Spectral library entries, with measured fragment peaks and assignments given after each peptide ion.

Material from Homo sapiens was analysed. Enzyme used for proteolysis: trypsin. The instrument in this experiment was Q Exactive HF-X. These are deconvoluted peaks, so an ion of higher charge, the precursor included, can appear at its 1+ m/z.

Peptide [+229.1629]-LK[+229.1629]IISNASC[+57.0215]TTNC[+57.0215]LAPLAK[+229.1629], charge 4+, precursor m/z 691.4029
110.072	15	?
120.081	16	?
133.043	8	imm C(cam)
175.119	6	?
183.150	10	?
211.145	5	?
230.171	41	tag ion
255.146	12	?
376.277	21	y1
377.240	5	?
443.283	6	?
447.314	19	y2
505.299	5	?
506.274	7	?
556.367	6	?
560.399	7	y3
657.451	41	y4
728.492	5	y5
831.496	5	?
877.474	5	?
926.683	6	b4
1127.758	13	b6
1198.797	16	b7
1225.611	15	?
1227.618	12	?
1242.822	10	?
1267.818	5	b8-H2O
1285.830	18	b8
1354.850	5	?
1382.739	100	?
1417.865	7	a9
1445.861	7	b9
1546.908	5	b10
1623.878	5	?
1629.943	9	b11-H2O
1761.999	5	b12
1831.020	6	?
1916.186	8	?
1923.033	8	?
2073.312	35	?
Match confidence: 99%

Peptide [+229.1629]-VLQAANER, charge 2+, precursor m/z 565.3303
101.071	5	imm Q
102.055	7	imm E
110.071	20	?
112.087	10	imm R-NH3
115.087	5	?
116.071	5	?
136.076	11	?
155.126	4	?
158.093	11	y1-NH3
173.150	7	?
175.119	67	y1
176.160	5	?
186.153	7	?
188.160	6	?
215.164	6	?
230.171	100	tag ion
255.146	5	?
269.125	4	?
272.172	45	?
285.695	4	?
301.245	16	a1
329.239	20	b1
367.231	4	?
376.276	7	?
401.179	6	y3-NH3
442.323	10	b2
560.281	4	y5
570.383	19	b3
641.420	19	b4
688.339	5	y6
712.457	10	b5
731.358	18	?
801.423	17	y7
826.500	6	b6
900.493	8	?
971.530	5	?
972.530	29	?
974.538	38	?
1065.630	5	?
1129.657	77	precursor
Match confidence: 99%

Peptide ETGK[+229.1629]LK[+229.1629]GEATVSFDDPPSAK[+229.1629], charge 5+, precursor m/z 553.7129
120.081	37	imm F
185.093	10	int PS
207.113	31	int SF-CO
214.610	14	?
230.171	55	tag ion
235.109	14	int SF
313.245	9	?
330.271	9	?
376.277	35	y1
447.314	32	y2
516.336	14	y3-H2O
534.347	63	y3
544.332	19	int K[+229.1629]GE
613.389	18	y4-H2O
627.368	12	b4-H2O
631.400	100	y4
710.442	24	y5-H2O
728.453	42	y5
1097.712	21	b6-H2O
1115.722	19	b6
1154.734	10	b7-H2O
1172.745	10	b7
1283.776	18	b8-H2O
1301.788	28	b8
1319.827	12	?
1344.829	12	a9
1354.815	14	b9-H2O
1372.823	26	b9
1429.844	10	?
1437.848	9	?
1445.876	9	a10
1455.868	43	b10-H2O
1473.873	43	b10
1544.947	10	a11
1572.943	18	b11
1641.965	22	b12-H2O
1659.972	25	b12
2056.254	11	?
2212.385	18	?
2608.636	13	?
Match confidence: 99%

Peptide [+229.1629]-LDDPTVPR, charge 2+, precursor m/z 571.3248
102.055	7	?
110.072	24	?
112.087	9	imm R-NH3
115.087	6	?
116.071	5	?
120.081	7	?
136.076	9	?
140.082	7	?
158.093	11	y1-NH3
173.150	6	?
175.120	37	y1
176.160	4	?
181.098	6	int PT-H2O
186.153	6	?
188.160	7	?
199.108	5	int PT
212.140	7	?
214.447	6	?
230.171	98	tag ion
248.181	6	?
255.146	42	y2-NH3
272.173	20	y2
280.166	5	?
313.245	4	?
315.260	10	a1
343.255	13	b1
376.277	15	?
386.261	4	?
458.282	23	b2
501.325	9	?
525.316	7	?
551.332	6	y5-H2O
569.342	100	y5
573.310	71	b3
684.369	6	y6
743.417	4	a5
753.401	6	b5-H2O
771.411	11	b5
984.518	6	?
1141.641	20	precursor
Match confidence: 99%